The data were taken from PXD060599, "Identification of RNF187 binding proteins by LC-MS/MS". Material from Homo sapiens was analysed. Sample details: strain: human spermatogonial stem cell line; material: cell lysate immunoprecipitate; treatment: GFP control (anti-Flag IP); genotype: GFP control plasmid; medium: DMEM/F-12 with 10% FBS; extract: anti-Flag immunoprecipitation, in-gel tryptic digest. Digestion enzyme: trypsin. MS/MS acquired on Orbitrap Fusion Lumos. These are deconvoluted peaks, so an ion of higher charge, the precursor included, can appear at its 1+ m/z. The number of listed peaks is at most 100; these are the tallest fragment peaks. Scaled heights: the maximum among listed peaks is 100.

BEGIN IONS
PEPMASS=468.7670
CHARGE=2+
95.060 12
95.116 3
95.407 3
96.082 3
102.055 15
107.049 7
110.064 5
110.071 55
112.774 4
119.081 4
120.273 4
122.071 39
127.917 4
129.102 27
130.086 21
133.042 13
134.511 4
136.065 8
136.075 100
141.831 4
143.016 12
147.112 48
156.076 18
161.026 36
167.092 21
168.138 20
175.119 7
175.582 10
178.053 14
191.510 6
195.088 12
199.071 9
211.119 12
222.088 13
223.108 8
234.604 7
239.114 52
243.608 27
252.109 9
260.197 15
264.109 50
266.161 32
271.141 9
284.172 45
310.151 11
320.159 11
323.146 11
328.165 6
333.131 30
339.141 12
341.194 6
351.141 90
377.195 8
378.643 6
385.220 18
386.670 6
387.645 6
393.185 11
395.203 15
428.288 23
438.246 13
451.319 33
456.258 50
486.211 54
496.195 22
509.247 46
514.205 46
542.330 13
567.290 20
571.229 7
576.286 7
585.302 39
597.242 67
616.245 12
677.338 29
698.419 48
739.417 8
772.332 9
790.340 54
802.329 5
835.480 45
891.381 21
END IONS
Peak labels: y1 147.112; y2 260.197; y4 428.288; y5 542.330; y6 698.419; y7 835.480; b2 239.114; b3 395.203; b4 509.247; b6 677.338; y1-H2O 129.102; y1-NH3 130.086; b3-H2O 377.195; a2 211.119; Imm-H 110.071
Peptide call: THK[Formyl]NPALK, probability 0.90
Modifications: formylation on K3
Molecular formula: C41H69N13O12
Theoretical neutral mass: 935.5189 Da
Mass error: +0.6 ppm
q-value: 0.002
Organism: Homo sapiens
Neutral mass: 935.519 Da